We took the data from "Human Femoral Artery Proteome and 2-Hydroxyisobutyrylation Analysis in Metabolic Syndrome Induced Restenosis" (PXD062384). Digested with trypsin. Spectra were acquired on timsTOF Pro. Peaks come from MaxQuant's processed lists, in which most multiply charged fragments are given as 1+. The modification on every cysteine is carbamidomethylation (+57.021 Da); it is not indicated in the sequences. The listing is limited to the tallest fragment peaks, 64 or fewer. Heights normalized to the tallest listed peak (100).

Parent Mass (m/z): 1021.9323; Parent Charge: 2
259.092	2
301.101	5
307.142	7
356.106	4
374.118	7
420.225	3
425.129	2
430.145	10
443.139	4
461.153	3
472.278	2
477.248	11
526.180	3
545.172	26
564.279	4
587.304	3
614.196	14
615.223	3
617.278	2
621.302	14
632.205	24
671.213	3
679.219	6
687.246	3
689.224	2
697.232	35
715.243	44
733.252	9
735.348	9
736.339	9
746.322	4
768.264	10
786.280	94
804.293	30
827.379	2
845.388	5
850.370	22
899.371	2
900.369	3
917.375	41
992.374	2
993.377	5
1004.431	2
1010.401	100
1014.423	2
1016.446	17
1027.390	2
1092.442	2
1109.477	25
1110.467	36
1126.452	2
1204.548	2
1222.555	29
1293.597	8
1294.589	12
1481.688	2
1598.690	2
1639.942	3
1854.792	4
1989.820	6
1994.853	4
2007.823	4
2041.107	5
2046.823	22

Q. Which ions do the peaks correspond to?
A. 307.142 -> y2 +CK, 420.225 -> y3 +L, 477.248 -> y4 +G, 564.279 -> y5 +S, 621.302 -> y6 +G, 735.348 -> y7 +N, 850.370 -> y8 +D, 1010.401 -> y9 +C, 1109.477 -> y10 +V, 1222.555 -> y11 +L, 1293.597 -> y12 +A, 993.377 -> y9-NH3, 1092.442 -> y10-NH3, 1204.548 -> y11-H2O

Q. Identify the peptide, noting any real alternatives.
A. CEEETTALVCDNGSGLCK (fairly confident, 90%)

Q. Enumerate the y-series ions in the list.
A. y2, y3, y4, y5, y6, y7, y8, y9, y10, y11 and y12.